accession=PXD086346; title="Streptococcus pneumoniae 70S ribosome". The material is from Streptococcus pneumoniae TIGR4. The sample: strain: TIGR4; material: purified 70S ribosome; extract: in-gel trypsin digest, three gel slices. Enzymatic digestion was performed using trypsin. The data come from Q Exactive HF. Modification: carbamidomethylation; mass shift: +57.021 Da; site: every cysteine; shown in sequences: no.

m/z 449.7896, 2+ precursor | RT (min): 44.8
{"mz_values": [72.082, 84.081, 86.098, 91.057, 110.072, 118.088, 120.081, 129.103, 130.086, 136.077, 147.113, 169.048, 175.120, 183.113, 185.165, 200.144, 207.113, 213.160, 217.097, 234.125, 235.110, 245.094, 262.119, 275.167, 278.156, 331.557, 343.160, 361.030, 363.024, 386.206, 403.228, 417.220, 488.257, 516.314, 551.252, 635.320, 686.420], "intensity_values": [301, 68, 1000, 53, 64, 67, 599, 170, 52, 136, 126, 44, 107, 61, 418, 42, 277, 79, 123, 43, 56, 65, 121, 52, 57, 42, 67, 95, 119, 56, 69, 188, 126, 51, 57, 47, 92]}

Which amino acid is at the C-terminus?
The residue is lysine (K).

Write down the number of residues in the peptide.
9 amino acid residues.

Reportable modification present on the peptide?
No, nothing to report.

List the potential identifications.
LVAVIQGAK
P(correct): 99%
Lower-ranked matches: n/a

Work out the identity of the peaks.
* 147.113 = y1
* 403.228 = y4
* 516.314 = y5
* 686.420 = y7
* 213.160 = b2
* 129.103 = y1-H2O
* 130.086 = y1-NH3
* 386.206 = y4-NH3
* 185.165 = a2
* 72.082 = Imm-V
* 84.081 = Imm-K-NH3
* 86.098 = Imm-L/I

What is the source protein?
Alanine--tRNA ligase (alaS, Q97Q48), residues 237 to 245.

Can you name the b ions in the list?
b2.

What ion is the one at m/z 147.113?
m/z 147.113 is due to y1, that is, the last residue (K), charge 1+.